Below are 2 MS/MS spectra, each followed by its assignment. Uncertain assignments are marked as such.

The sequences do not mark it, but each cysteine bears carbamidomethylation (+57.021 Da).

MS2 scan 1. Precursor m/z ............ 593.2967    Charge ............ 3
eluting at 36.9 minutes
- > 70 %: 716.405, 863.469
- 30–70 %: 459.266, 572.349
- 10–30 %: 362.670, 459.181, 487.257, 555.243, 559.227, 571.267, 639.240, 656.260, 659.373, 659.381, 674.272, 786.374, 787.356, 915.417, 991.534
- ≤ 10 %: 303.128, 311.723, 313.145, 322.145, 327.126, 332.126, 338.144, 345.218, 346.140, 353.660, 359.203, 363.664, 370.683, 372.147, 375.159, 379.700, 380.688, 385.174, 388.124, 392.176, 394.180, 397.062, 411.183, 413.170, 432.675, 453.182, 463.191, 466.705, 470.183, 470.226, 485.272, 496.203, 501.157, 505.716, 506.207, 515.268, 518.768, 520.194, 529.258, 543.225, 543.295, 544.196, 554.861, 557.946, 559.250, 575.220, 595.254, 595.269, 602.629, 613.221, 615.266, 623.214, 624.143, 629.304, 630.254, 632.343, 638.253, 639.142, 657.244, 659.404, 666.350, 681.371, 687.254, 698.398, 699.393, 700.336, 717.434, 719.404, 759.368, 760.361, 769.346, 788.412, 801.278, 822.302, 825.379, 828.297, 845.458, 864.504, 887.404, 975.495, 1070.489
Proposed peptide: SQSQQN[Deamidated]IQFGSLNIGR (70%) or SQSQQ[Deamidated]NIQFGSLNIGR (20%) or SQSQ[Deamidated]QNIQFGSLNIGR (10%)
From protein: TonB dependent receptor (CCNA_03615, A0A0H3CDK2)
Fragment annotation (first sequence):
b(3) 303.13
y(3) 345.22
SQQN[Deamidated] internal 459.18
y(4) 459.27
y(9)-18^2 487.26
b(5) 559.25
y(5) 572.35
b(6)-18 656.26
b(6)-17 657.24
y(6) 659.38
b(6) 674.27
y(7)-18 698.40
y(7) 716.41
b(7)-18 769.35
b(7) 787.36
y(8)-18 845.46
y(8) 863.47
b(8) 915.42
y(9) 991.53

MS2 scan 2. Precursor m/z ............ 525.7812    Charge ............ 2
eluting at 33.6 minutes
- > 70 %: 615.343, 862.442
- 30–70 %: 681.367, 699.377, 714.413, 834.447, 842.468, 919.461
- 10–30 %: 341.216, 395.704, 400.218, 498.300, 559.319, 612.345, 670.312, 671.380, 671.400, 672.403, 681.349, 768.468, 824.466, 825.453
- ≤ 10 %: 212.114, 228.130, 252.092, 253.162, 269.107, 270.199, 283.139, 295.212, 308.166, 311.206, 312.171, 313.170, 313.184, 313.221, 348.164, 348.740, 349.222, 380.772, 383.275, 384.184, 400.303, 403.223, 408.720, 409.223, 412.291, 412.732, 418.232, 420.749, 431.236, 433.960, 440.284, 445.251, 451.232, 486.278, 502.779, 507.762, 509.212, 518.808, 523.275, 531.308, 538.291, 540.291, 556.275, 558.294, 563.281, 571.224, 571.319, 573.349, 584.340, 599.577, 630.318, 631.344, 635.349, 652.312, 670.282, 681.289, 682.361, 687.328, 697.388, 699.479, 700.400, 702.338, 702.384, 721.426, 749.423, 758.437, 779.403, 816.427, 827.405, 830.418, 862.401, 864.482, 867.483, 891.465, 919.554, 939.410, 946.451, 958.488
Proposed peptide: IRLDGGSYGL (50%) or IRIDGGSYGL (50%)
Fragment annotation (first sequence):
b(2)-17 253.16
b(3) 383.28
b(9)-18^2 451.23
b(4) 498.30
b(6) 612.35
a(7) 671.38
b(7)-18 681.37
b(7) 699.38
a(8) 834.45
b(8) 862.44
a(9) 891.47
b(9) 919.46

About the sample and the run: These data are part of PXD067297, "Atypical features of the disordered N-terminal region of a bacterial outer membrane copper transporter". The sample was taken from Caulobacter vibrioides NA1000. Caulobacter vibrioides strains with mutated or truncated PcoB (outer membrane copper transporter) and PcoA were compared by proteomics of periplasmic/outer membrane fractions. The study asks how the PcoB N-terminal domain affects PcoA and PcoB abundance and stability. Experimental condition: strain: NA1000; medium: PYE. The peptides come from proteins digested with trypsin. Which instrument? timsTOF Pro.